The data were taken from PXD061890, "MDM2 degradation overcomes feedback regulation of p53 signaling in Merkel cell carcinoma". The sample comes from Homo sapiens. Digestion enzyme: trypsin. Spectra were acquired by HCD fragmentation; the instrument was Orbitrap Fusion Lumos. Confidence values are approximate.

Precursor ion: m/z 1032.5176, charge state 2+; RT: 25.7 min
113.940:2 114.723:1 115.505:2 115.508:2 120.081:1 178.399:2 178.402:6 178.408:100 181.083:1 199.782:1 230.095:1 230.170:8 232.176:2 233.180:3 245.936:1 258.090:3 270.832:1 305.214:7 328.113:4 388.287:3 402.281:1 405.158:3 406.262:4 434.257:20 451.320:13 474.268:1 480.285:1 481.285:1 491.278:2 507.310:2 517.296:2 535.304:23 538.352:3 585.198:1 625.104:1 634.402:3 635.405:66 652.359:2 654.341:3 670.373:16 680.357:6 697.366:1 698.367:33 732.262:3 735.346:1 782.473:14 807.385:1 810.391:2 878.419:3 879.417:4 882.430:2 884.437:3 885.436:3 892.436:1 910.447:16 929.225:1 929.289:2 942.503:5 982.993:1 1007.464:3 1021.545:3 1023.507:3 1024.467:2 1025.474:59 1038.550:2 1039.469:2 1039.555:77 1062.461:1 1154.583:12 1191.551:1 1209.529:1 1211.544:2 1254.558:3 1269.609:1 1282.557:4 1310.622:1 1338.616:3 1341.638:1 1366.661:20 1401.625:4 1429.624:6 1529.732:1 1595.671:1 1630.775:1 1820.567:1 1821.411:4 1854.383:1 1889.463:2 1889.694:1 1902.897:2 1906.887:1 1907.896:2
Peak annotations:
  451.320 y1 +K(+304.21)
  538.352 y2 +S
  635.405 y3 +P
  782.473 y4 +F
  942.503 y5 +C(+57.02)
  1039.555 y6 +P
  1154.583 y7 +D
  1269.609 y8 +D
  1366.661 y9 +P
  1529.732 y10 +Y
  1630.775 y11 +T
  434.257 b1 +(+304.21)-E
  535.304 b2 +T
  698.367 b3 +Y
  910.447 b5 +PD
  1025.474 b6 +D
  1282.557 b8 +PC(+57.02)
  1429.624 b9 +F
  1021.545 y6-H2O
  807.385 y11-NH3(2+)
  517.296 b2-H2O
  680.357 b3-H2O
  892.436 b5-H2O
  1007.464 b6-H2O
  406.262 a1
  507.310 a2
  670.373 a3
  1254.558 a8
  1401.625 a9
  1023.507 precursor-H2O(2+)
  230.095 int. PC(+57.02)-CO
  258.090 int. PC(+57.02)
  328.113 int. PDD
  405.158 int. PC(+57.02)F
  585.198 int. PDDPC(+57.02)
  732.262 int. PDDPC(+57.02)F
  120.081 imm F
  305.214 tag ion
Putative peptide: (+304.21)-ETYPDDPC(+57.02)FPSK(+304.21) (confident)
Mods: a TMTpro tag on the N-terminus, carbamidomethylation on C8 and a TMTpro tag on K12
Calculated monoisotopic mass: 2063.0167 Da
Mass error: +1.9 ppm
Explained intensity: 68%
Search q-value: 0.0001
Organism: Homo sapiens
Observed mass: 2063.021 Da